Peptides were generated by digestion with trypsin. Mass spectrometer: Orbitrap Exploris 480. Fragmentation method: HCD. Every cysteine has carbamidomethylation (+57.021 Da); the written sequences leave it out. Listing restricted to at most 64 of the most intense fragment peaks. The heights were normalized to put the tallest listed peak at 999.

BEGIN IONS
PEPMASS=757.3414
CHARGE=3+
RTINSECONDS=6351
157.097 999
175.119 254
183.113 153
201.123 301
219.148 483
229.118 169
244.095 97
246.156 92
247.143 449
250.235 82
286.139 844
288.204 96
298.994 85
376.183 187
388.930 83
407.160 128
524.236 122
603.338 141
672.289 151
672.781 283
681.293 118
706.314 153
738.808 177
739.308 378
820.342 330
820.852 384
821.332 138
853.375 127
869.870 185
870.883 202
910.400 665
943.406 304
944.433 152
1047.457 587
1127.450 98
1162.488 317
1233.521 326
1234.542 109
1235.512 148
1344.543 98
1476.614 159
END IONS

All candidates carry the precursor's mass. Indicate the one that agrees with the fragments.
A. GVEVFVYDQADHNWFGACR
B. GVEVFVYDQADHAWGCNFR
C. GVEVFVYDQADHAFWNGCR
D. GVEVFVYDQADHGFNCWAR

Candidate D: GVEVFVYDQADHGFNCWAR.

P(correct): 0.99
Annotation:
mz,ion
157.097,b2
175.119,y1
201.123,internal-VE-CO
219.148,internal-VF-CO
229.118,internal-VE
244.095,internal-DQ
246.156,y2
247.143,internal-VF
286.139,b3
524.236,y8++
672.781,y11-NH3++
681.293,y11++
706.314,y5
738.808,y12++
820.342,y13++
853.375,y6
869.870,y14++
910.400,y7
943.406,y15++
1047.457,y8
1162.488,y9
1233.521,y10
1344.543,y11-NH3
1476.614,y12